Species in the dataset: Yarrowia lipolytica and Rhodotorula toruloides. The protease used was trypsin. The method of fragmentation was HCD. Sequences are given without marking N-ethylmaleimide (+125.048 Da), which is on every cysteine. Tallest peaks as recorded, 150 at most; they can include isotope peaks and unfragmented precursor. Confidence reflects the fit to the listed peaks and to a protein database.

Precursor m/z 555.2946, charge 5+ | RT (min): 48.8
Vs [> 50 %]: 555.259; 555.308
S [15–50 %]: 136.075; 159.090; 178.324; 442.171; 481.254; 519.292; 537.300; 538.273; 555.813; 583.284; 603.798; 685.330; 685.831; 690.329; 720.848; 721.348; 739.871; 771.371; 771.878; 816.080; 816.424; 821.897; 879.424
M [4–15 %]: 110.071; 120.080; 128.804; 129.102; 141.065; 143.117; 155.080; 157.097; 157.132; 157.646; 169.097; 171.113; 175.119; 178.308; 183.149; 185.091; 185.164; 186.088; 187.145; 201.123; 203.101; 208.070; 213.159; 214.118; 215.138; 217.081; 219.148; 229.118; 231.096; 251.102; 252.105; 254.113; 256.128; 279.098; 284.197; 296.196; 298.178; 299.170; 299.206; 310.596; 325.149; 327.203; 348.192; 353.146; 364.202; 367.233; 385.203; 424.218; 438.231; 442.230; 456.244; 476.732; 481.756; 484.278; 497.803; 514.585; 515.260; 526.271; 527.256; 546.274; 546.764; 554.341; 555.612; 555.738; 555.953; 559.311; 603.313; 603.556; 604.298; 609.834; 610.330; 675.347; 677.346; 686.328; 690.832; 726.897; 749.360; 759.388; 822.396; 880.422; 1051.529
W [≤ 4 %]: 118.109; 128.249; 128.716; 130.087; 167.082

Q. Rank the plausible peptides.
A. VGGIAVRPPPSVTTAYMNPHPGQNRR
Reliability: 99%

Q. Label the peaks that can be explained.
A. 555.31 [y4-H2O+]; 685.33 [y11++]; 720.85 [y12++]; 771.37 [y13++]; 603.80 [y10++]; 136.08 [Imm-Y]; 821.90 [y14++]; 481.25 [y8++]; 685.83 [y11++ M+1]; 538.27 [y9++]; 721.35 [y12++ M+1]; 771.88 [y13++ M+1]; 816.08 [y22+++]; 822.40 [y14++ M+1]; 299.21 [a4+]; 129.10 [a2+]; 214.12 [b3+]; 284.20 [internal IAV]; 604.30 [y10++ M+1]; 424.22 [y7-NH3++]; 175.12 [y1+]; 299.17 [internal GGIA]; 514.59 [y13+++]; 481.76 [y8++ M+1]; 686.33 [y11++ M+2]; 364.20 [y6++]; 110.07 [Imm-H]; 1051.53 [y19-H2O++]; 759.39 [y20+++]; 327.20 [b4+]; 157.10 [b2+]

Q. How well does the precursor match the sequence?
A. Error -1.3 ppm vs. calculated m/z 555.2953.

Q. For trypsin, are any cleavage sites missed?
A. 1 altogether: after R25.